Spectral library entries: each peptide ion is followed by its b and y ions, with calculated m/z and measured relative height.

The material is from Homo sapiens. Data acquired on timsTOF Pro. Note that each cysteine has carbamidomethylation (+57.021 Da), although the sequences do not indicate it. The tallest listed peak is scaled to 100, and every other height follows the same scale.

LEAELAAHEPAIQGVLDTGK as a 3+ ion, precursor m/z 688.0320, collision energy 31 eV
• 243.1339 — 82 = b2
• 305.1819 — 53 = y3
• 316.6843 — 64 = y6²⁺
• 409.2243 — 57 = y8²⁺
• 420.2089 — 54 = y4
• 443.2137 — 100 = b4
• 533.2930 — 27 = y5
• 549.8113 — 55 = y11²⁺
• 627.3348 — 37 = b6
• 682.8621 — 72 = y13²⁺
• 687.3566 — 58 = b13²⁺
• 689.3828 — 57 = y7
• 753.8992 — 43 = y15²⁺
• 765.4016 — 45 = b15²⁺
• 810.4412 — 36 = y16²⁺
• 817.4414 — 43 = y8
• 835.4308 — 39 = b8
• 874.9625 — 45 = y17²⁺
• 879.4570 — 35 = b17²⁺
• 910.4811 — 48 = y18²⁺
• 930.5255 — 18 = y9
• 964.4734 — 11 = b9
• 975.0024 — 41 = y19²⁺
• 1001.5626 — 14 = y10
• 1098.6154 — 36 = y11
• 1132.5634 — 43 = b11
• 1227.6580 — 17 = y12
• 1245.6473 — 29 = b12

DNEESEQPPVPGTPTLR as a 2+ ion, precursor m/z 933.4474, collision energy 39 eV
• 359.1198 — 30 = b3
• 486.3035 — 50 = y4
• 575.1943 — 40 = b5
• 704.2369 — 20 = b6
• 741.4254 — 100 = y7
• 832.2955 — 67 = b7
• 1034.5994 — 52 = y10
• 1291.7004 — 39 = y12

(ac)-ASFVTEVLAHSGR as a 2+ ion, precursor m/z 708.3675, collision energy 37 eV
• 348.1554 — 75 = b3
• 456.2314 — 92 = y4
• 527.2685 — 59 = y5
• 548.2715 — 83 = b5
• 640.3525 — 65 = y6
• 739.4210 — 95 = y7
• 776.3825 — 8 = b7
• 868.4636 — 67 = y8
• 969.5112 — 47 = y9
• 1068.5796 — 100 = y10

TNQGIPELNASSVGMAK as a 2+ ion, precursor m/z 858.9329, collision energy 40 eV
• 401.1779 — 88 = b4
• 514.2620 — 79 = b5
• 679.3444 — 100 = y7
• 864.4244 — 59 = y9
• 1203.6038 — 62 = y12

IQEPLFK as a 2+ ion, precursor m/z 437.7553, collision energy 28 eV
• 242.1499 — 81 = b2
• 294.1812 — 37 = y2
• 407.2653 — 84 = y3
• 504.3181 — 100 = y4
• 581.3293 — 72 = b5

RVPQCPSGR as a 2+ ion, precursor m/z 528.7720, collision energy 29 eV
• 481.2881 — 84 = b4
• 576.2559 — 39 = y5
• 641.3188 — 26 = b5
• 738.3716 — 19 = b6
• 801.3672 — 100 = y7
• 882.4250 — 85 = b8
• 900.4356 — 56 = y8